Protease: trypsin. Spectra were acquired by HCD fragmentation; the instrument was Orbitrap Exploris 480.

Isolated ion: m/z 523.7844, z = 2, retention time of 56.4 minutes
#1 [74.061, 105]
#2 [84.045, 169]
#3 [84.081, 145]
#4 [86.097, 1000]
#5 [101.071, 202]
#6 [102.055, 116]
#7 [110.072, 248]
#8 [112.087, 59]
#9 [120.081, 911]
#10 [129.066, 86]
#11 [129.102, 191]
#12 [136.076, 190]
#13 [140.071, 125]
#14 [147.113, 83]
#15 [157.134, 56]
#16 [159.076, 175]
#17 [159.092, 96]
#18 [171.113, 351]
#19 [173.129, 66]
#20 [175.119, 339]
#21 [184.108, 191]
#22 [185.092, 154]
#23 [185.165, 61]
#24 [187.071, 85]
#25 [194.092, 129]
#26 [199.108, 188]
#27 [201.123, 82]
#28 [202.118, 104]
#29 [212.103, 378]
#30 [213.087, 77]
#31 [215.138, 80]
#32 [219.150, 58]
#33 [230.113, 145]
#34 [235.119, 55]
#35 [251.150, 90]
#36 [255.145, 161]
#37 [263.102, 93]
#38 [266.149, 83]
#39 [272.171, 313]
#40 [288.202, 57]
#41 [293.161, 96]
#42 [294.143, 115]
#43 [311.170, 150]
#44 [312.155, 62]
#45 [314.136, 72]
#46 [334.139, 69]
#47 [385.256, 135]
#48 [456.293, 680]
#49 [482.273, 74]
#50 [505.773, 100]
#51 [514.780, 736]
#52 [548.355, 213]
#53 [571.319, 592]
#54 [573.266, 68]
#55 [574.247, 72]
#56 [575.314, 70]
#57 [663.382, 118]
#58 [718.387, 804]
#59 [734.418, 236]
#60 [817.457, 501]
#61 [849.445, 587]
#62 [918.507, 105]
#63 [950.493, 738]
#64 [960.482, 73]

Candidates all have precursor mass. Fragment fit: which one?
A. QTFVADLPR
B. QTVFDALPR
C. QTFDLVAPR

Choice B, QTVFDALPR. Per candidate, the matched b and y ions number 7 for A, 9 for B and 5 for C.

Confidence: 0.99
Peak identities: Imm-T (74.06), Imm-Q-NH3 (84.05), Imm-L/I (86.10), a1 (101.07), Imm-R-NH3 (112.09), Imm-F (120.08), internal-DA-CO (159.08), internal-TV-CO (173.13), y1 (175.12), internal-DA (187.07), internal-TV (201.12), a2 (202.12), b2-H2O (212.10), b2-NH3 (213.09), b2 (230.11), y2-NH3 (255.15), internal-FD (263.10), y2 (272.17), b3-H2O (311.17), b3-NH3 (312.16), internal-FDA (334.14), y3 (385.26), y4 (456.29), precursor-H2O²⁺ (514.78), y5 (571.32), b5-H2O (573.27), b5-NH3 (574.25), y6 (718.39), y7 (817.46), y8 (918.51)